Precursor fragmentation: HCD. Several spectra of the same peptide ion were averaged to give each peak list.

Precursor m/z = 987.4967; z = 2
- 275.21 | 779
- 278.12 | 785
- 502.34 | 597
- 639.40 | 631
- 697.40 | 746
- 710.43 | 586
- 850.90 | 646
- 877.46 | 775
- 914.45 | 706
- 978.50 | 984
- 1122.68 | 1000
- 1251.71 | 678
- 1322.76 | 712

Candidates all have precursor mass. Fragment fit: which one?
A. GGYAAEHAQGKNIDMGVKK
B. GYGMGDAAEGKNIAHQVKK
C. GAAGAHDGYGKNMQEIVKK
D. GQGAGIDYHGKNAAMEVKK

Final answer: B, GYGMGDAAEGKNIAHQVKK.

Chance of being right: 99%
Peak labels: 275.21 (y2); 502.34 (y4); 639.40 (y5); 710.43 (y6); 1122.68 (y10); 1251.71 (y11); 1322.76 (y12); 697.40 (y13 2+); 877.46 (y17 2+); 278.12 (b3); 914.45 (b18 2+); 978.50 (precursor-H2O 2+)